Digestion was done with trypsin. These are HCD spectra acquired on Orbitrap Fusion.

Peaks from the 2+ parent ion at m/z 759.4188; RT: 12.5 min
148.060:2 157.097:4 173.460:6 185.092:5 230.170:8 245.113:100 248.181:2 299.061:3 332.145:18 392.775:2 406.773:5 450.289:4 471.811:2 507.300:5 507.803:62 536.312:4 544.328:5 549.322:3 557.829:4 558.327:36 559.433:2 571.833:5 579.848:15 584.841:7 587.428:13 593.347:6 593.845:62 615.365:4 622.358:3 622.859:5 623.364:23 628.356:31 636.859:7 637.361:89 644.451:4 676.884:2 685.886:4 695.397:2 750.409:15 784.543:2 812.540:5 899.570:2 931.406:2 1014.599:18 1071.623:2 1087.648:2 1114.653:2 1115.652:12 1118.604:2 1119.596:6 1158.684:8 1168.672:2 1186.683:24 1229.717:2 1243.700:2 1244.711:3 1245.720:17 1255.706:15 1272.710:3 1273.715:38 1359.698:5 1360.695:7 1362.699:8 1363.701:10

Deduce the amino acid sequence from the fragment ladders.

Precursor at m/z 759.4188 and 2+, hence neutral mass 1516.823 Da.

y series from the C-terminal end, starting value H2O + H+ (19.018):
y1 148.060: +129.042 = E
y2 245.113: +97.053 = P
y3 332.145: +87.032 = S
y? 931.406: +599.261 = a gap that this step does not resolve
MH+ exceeds the last y ion by 586.42, corresponding to K(+229.16) with the terminal +229.16

b ladder, read from the N-terminal end, beginning with a proton (1.007):
b1 587.428: +586.421 = K(+229.16) with the terminal +229.16
b2 644.451: +57.023 = G
b4 812.540: +168.089 = a gap consistent with A + P
b5 899.570: +87.030 = S
b6 1014.599: +115.029 = D
b7 1115.652: +101.053 = T
b8 1186.683: +71.031 = A
b9 1273.715: +87.032 = S
Mass difference, last b ion to MH+ minus H2O: 226.10 = a gap consistent with E + P

Sequence with mass gaps: (+229.16)-K(+229.16)G[gap 168.089]SDTASPE.

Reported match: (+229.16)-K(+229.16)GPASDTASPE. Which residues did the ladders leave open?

168.089: PA, 168.090 by calculation
Whole peptide: calculated 1516.814 Da, measured 1516.823.

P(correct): 0.90
Matched peaks: 245.11 (y2+), 637.36 (b9++), 507.80 (b6++), 593.85 (b8++), 1273.72 (b9+), 558.33 (b7++), 628.36 (b9-H2O++), 1186.68 (b8+), 332.15 (y3+), 1014.60 (b6+), 1245.72 (a9+), 1255.71 (b9-H2O+), 750.41 (prec-H2O++), 587.43 (b1+), 1115.65 (b7+), 1158.68 (a8+), 230.17 (cleaved tag), 584.84 (b8-H2O++), 812.54 (b4+), 185.09 (int. SP), 644.45 (b2+), 157.10 (int. SP-CO), 685.89 (b10++), 450.29 (b5++), 549.32 (b7-H2O++), 148.06 (y1+), 1168.67 (b8-H2O+), 899.57 (b5+), 1087.65 (a7+), 931.41 (y10+), 676.88 (b10-H2O++), 784.54 (a4+), 559.43 (a1+)